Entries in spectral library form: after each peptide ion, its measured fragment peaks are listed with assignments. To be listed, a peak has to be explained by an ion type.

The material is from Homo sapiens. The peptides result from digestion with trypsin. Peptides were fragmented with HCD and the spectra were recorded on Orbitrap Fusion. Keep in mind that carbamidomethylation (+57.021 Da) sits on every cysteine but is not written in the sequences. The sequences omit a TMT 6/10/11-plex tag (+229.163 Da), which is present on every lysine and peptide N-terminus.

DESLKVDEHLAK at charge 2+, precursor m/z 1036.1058
'230.170' '621' (whole tag)
'345.197' '178' (b1)
'376.275' '439' (y1)
'446.244' '55' (a2)
'447.312' '492' (y2)
'474.238' '135' (b2)
'560.396' '315' (y3)
'561.273' '96' (b3)
'623.359' '76' (b7++)
'674.357' '97' (b4)
'687.880' '84' (b8++)
'697.457' '380' (y4)
'699.430' '82' (y8++)
'756.408' '208' (b9++)
'799.493' '208' (y10++)
'808.486' '70' (y5-H2O)
'812.951' '286' (b10++)
'826.499' '692' (y5)
'848.471' '263' (b11++)
'855.004' '64' (y11-H2O++)
'864.008' '666' (y11++)
'941.525' '313' (y6)
'1013.605' '88' (b5-H2O)
'1027.099' '599' (precursor-H2O++)
'1031.614' '337' (b5)
'1040.595' '330' (y7)
'1130.685' '153' (b6)
'1245.708' '999' (b7)
'1374.745' '327' (b8)
'1397.848' '126' (y8)
'1483.820' '65' (a9)
'1511.799' '278' (b9)
'1596.906' '59' (a10)
'1597.966' '138' (y10)
'1624.890' '201' (b10)
'1695.941' '232' (b11)
'1727.011' '87' (y11)
Assignment confidence: 99%

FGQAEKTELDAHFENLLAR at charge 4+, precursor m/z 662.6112
'102.055' '48' (E immonium)
'110.071' '368' (H immonium)
'120.081' '81' (F immonium)
'175.119' '98' (y1)
'209.103' '101' (internal AH)
'230.170' '155' (whole tag)
'359.240' '37' (y3)
'472.324' '35' (y4)
'500.273' '164' (y8++)
'535.791' '187' (y9++)
'560.332' '61' (b6++)
'562.317' '41' (b3)
'586.368' '148' (y5)
'595.990' '111' (b12+++)
'610.857' '35' (b7++)
'645.013' '46' (b13+++)
'658.111' '75' (precursor-H2O++++)
'658.359' '111' (precursor-NH3++++)
'658.610' '75' (precursor-NH3++++ iso1)
'675.378' '145' (b8++)
'688.026' '73' (b14+++)
'715.411' '308' (y6)
'726.041' '98' (b15+++)
'731.920' '47' (b9++)
'763.736' '45' (b16+++)
'789.434' '999' (b10++)
'824.952' '614' (b11++)
'862.479' '615' (y7)
'893.482' '54' (b12++)
'999.540' '49' (y8)
Assignment confidence: 99%

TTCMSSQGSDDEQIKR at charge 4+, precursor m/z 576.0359
'104.053' '196' (M immonium)
'133.043' '79' (C(cam) immonium)
'175.119' '66' (y1)
'216.098' '53' (internal SQ)
'230.170' '84' (whole tag)
'414.255' '49' (b2-H2O)
'432.266' '146' (b2)
'451.784' '151' (y5++)
'509.298' '213' (y6++)
'564.302' '121' (a3)
'566.812' '69' (y7++)
'592.296' '701' (b3)
'610.327' '162' (y8++)
'629.833' '56' (y9-H2O++)
'638.838' '999' (y9++)
'693.863' '52' (y10-H2O++)
'694.355' '378' (y10-NH3++)
'702.867' '256' (y10++)
'723.337' '272' (b4)
'737.376' '55' (y11-H2O++)
'746.384' '395' (y11++)
'780.896' '44' (y12-H2O++)
'781.394' '81' (y12-NH3++)
'782.379' '45' (a5)
'789.901' '257' (y12++)
'792.359' '97' (b5-H2O)
'810.369' '155' (b5)
'897.401' '54' (b6)
Assignment confidence: 99%

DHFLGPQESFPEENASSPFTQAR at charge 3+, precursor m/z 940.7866
'120.080' '82' (F immonium)
'175.118' '79' (y1)
'199.107' '90' (internal PE-CO)
'226.118' '82' (internal PQ)
'227.102' '110' (internal PE)
'230.170' '430' (whole tag)
'356.145' '103' (internal PEE)
'400.217' '108' (b5++)
'457.257' '129' (y4-H2O)
'470.187' '70' (internal PEEN)
'482.255' '229' (b2)
'512.773' '258' (b7++)
'577.296' '224' (b8++)
'601.326' '67' (a3)
'611.805' '421' (b9-H2O++)
'620.812' '248' (b9++)
'629.324' '351' (b3)
'714.416' '81' (a4)
'717.337' '73' (y13++)
'719.385' '331' (y6)
'742.409' '659' (b4)
'799.431' '473' (b5)
'806.416' '231' (y7)
'893.447' '413' (y8)
'964.480' '154' (y9)
'1024.539' '86' (b7)
'1078.526' '293' (y10)
'1153.581' '139' (b8)
'1190.548' '73' (y11-NH3)
'1207.567' '250' (y11)
'1222.605' '141' (b9-H2O)
'1240.620' '128' (b9)
'1336.614' '133' (y12)
'1369.667' '103' (b10-H2O)
'1387.685' '140' (b10)
'1416.642' '92' (y13-NH3)
'1433.664' '999' (y13)
Assignment confidence: 99%

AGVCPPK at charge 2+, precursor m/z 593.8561
'133.043' '40' (C(cam) immonium)
'230.170' '740' (whole tag)
'273.212' '182' (a1)
'301.207' '324' (b1)
'358.229' '228' (b2)
'376.275' '397' (y1)
'429.302' '247' (a3)
'457.297' '483' (b3)
'473.329' '287' (y2)
'552.371' '33' (y3-H2O)
'570.382' '999' (y3)
'584.850' '39' (precursor-H2O++)
'589.335' '184' (a4)
'617.328' '766' (b4)
'730.413' '550' (y4)
'886.504' '321' (y6)
Assignment confidence: 99%